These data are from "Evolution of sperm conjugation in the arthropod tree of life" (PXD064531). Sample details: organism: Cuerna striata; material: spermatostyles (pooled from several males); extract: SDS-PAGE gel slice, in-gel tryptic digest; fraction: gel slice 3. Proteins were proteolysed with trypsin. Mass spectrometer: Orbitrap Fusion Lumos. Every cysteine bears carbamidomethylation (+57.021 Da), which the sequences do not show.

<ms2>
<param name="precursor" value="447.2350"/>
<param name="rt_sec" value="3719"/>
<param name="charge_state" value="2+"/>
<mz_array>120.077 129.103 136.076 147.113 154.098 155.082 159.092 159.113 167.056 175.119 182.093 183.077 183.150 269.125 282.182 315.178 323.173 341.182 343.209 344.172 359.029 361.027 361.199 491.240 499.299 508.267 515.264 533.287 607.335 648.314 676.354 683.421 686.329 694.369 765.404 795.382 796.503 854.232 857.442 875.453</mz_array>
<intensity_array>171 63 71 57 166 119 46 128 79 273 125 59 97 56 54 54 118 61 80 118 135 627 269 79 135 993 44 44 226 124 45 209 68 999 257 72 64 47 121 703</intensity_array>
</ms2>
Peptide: QASVFWR (prob. 99%)
PTMs: none
Formula: C42H60N12O10
Calculated mass: 892.4555 Da
Matched intensity: 49%
Backbone bonds with an ion: 6 of 6
Neutral mass: 892.455 Da
Fragment matches: 175.119 is y1 +R | 361.199 is y2 +W | 508.267 is y3 +F | 607.335 is y4 +V | 694.369 is y5 +S | 765.404 is y6 +A | 344.172 is y2-NH3 | 491.240 is y3-NH3 | 676.354 is y5-H2O | 182.093 is b2-H2O | 183.077 is b2-NH3 | 269.125 is b3-H2O | 515.264 is b5-H2O | 159.092 is imm W